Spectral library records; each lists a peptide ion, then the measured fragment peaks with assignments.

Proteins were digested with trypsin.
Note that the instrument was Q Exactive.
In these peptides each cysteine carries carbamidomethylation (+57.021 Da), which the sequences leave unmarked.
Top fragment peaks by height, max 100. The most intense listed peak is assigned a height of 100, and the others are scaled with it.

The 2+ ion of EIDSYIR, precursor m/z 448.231
102.054 10 a1
110.072 4
112.087 3 imm R-NH3
115.087 27
116.071 4
119.049 3
120.081 10
129.066 33
129.102 16
130.050 2
130.086 8
136.076 100 imm Y
141.065 3
141.102 3
143.082 7
143.118 3
147.113 11
149.023 6
156.113 9
157.060 4
158.092 8 y1-NH3
167.055 5
169.133 3
170.118 8
173.128 6
175.072 11 internal DS-CO
175.119 53 y1
197.129 100
199.071 1
201.123 4 internal ID-CO
203.066 6 internal DS
207.113 4
215.139 59 a2
217.082 2
223.108 8 internal SY-CO
225.124 16 b2-H2O
227.040 1
229.118 1 internal ID
235.107 2
243.134 5 b2
249.160 25 internal YI-CO
251.103 7 internal SY
255.144 1
258.145 1
260.196 5
271.177 19 y2-NH3
277.155 10 internal YI
288.204 27 y2
312.156 8
317.111 1
320.124 3
330.165 5 a3
337.097 3
338.133 1
340.150 2 b3-H2O
344.992 1
347.229 9
348.120 12 internal DSY-H2O
359.026 1
361.026 17
366.129 5 internal DSY
406.197 2
427.178 1
434.240 5 y3-NH3
451.267 26 y3
458.260 4
475.218 3
476.274 9
490.248 1
493.229 1
520.285 2 y4-H2O
521.272 2 y4-NH3
538.299 57 y4
555.816 1
589.354 13
618.291 1
635.314 11 y5-H2O
653.326 81 y5
719.051 6
752.417 5
766.398 1
787.470 1
924.680 1
P(correct): 0.95

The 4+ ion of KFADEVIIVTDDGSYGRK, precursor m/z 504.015
101.071 7
102.055 7 imm E
107.050 1
110.071 7
112.088 2 imm R-NH3
119.050 2
120.081 24 imm F
128.107 4
129.103 19 y1-H2O
130.086 6 y1-NH3
136.076 100 imm Y
147.113 7 y1
171.077 6
173.056 2 internal DG
173.129 11 internal VT-CO
175.119 7
177.102 7
183.150 5
185.165 24 internal VI-CO
189.087 7 internal TD-CO
199.182 10 internal II-CO
201.124 13 internal VT
204.134 6
213.160 10 internal VI
215.140 13
217.082 8 internal TD
217.134 12
219.150 2
227.176 7 internal II
229.119 5 internal EV
231.149 2
242.150 5
243.135 6
245.077 2 internal DE
245.129 5
249.161 47
258.162 1 b2-H2O
261.156 24
263.141 2
277.156 5
279.098 3
286.143 2
316.114 5 internal ADE
329.198 3 b3-H2O
334.142 3 internal FAD
343.210 2 y3-NH3
347.209 3 b3
357.178 16
359.210 2
360.239 3 y3
374.240 24
382.710 5
391.694 3 y7++
392.185 8
397.169 1
415.182 3 internal ADEV
416.229 3
442.586 3
449.206 6 y8++
462.236 2 b4
463.185 3 internal FADE
473.247 3
482.226 2
484.288 2
485.271 7
502.300 5
516.278 2
519.293 21
521.245 2
523.300 8 y4
539.258 7
549.263 3 y10++
549.768 7
573.275 4 b5-H2O
591.278 11 b5
610.331 3 y5
615.382 9
645.327 2
649.340 2 y6-H2O
654.286 2
662.348 7 y12++
666.361 10
667.357 50 y6
672.335 2 b6-H2O
690.347 28 b6
730.412 52
763.412 38
765.379 3
769.310 4
782.384 25 y7
803.428 6 b7
830.447 10
841.493 5
870.357 4
893.475 19
895.472 3
897.411 28 y8
980.438 2 y9-H2O
998.454 62 y9
1097.529 4 y10
P(correct): 0.99

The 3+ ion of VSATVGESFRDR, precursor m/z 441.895
101.071 4
102.056 2 imm E
111.092 5
114.091 2
116.071 2
120.081 8 imm F
127.087 2
131.082 34 internal SA-CO
141.066 2 internal SA-H2O
141.102 3
145.098 11 internal AT-CO
147.113 2
155.082 6 internal AT-H2O
155.118 8
157.109 2 y1-H2O
158.093 3 y1-NH3
159.077 27 internal SA
159.113 37 a2
169.098 24 b2-H2O
173.093 10 internal AT
173.129 54 internal TV-CO
175.120 68 y1
183.113 5 internal TV-H2O
187.071 6 internal GE
187.108 19 b2
195.112 2
199.072 2
199.143 6
201.125 10 internal TV
207.112 2
212.105 2
214.118 6
215.103 2
223.167 13
229.167 3
232.129 2
240.134 6 b3-H2O
242.114 25 internal SAT-H2O
254.149 2
255.109 3
257.198 12
258.146 2 b3
260.125 18 internal SAT
272.133 2 y2-H2O
273.118 2 y2-NH3
274.103 2 internal GES
287.150 2
290.146 7 y2
297.663 1
313.187 8
341.181 3 b4-H2O
369.187 2
405.201 2 y6++
416.194 2
429.224 2 y3-NH3
431.188 2
474.241 1 y8-H2O++
474.733 1 y8-NH3++
506.233 7 internal SFRD
512.250 2
516.257 1
521.254 2
524.249 2
524.765 3 y9-H2O++
560.285 5 y10-H2O++
569.790 3
576.288 7 y4-NH3
597.798 3
604.296 3 y11-NH3++
613.305 4
620.316 6
621.307 2
646.303 2
663.322 21 y5-NH3
680.345 33 y5
692.300 15
710.312 3
791.367 4
792.363 11 y6-NH3
806.379 15
809.388 4 y6
824.391 10
831.371 6
848.404 11 y7-H2O
849.385 78 y7-NH3
866.408 58 y7
892.425 4
905.445 4
948.454 19 y8-NH3
963.459 4
965.476 57 y8
1049.492 4 y9-NH3
1050.491 11
1066.530 51 y9
1068.483 4
1137.566 71 y10
1175.544 2
1206.583 20 y11-H2O
1224.599 100 y11
1234.915 2
P(correct): 0.99